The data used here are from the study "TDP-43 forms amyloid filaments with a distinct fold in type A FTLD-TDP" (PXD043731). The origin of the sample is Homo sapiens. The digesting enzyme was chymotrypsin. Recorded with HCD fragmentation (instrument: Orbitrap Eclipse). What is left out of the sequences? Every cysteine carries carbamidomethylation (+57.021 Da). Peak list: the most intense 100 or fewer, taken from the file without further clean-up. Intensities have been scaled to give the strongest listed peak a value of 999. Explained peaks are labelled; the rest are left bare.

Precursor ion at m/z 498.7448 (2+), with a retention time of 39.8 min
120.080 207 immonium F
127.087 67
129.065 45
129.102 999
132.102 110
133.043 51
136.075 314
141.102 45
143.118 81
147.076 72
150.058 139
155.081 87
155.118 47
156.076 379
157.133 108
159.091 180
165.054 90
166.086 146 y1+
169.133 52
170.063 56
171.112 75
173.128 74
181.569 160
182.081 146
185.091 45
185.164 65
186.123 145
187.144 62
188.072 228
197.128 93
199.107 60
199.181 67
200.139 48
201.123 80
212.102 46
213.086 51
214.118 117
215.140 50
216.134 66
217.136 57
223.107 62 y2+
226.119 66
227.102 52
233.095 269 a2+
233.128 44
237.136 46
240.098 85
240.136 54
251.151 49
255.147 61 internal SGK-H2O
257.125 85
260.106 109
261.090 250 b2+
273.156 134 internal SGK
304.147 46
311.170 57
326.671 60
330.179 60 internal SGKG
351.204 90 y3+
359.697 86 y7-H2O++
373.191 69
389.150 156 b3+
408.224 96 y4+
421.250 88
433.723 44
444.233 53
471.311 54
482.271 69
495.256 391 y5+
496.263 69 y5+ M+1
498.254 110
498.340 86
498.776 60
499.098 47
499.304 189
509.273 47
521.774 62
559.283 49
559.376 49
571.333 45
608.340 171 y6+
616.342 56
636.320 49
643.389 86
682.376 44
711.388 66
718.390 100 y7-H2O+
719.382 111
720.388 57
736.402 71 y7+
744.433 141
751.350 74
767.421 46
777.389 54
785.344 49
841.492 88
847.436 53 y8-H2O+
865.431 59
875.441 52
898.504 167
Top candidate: MEQISGKGF (near certain)
Chemical formula: C43H69N11O14S; Theoretical neutral mass: 995.4746 Da; Precursor mass error: +0.4 ppm; Explained intensity: 24%; Backbone bonds with an ion: 7 of 8; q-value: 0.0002; Species: Homo sapiens; Order not fixed by the main ion series: M1-E2